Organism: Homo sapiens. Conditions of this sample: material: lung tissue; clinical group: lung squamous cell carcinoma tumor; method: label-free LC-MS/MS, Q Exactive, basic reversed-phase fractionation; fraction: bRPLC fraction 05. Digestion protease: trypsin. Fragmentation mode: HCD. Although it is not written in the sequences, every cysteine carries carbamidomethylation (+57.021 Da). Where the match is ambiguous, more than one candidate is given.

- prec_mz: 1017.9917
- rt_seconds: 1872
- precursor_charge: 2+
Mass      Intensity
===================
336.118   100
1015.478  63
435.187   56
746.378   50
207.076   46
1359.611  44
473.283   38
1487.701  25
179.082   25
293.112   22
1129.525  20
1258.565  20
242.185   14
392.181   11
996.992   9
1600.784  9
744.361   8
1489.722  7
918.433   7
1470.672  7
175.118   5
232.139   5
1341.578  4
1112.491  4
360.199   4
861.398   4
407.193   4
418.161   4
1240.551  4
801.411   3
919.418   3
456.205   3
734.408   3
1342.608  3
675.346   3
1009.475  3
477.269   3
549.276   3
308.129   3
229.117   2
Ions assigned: y1 175.118 | a1 179.082 | b1 207.076 | int(EV) 229.117 | y2 232.139 | int(LK) 242.185 | a2 308.129 | b2 336.118 | y3 360.199 | a3 407.193 | b3 435.187 | y4 473.283 | y6 675.346 | y14++ 744.361 | y7 746.378 | y8 861.398 | y9 918.433 | precursor-NH3++ 1009.475 | y10 1015.478 | y11-NH3 1112.491 | y11 1129.525 | y12-H2O 1240.551 | y12 1258.565 | b12-H2O 1342.608 | y13 1359.611 | y14-NH3 1470.672 | y14 1487.701 | y15 1600.784
Likeliest peptide: [+43.0058]-YEVLKTENPGDASDLQGR
Assignment confidence: near certain, 99%
Could also be: none
Chemical formula: C85H135N25O33
Calculated mass: 2033.9654 Da
Matched intensity: 88%
Protein: Periplakin (PPL, O60437)
Protein's organism: Homo sapiens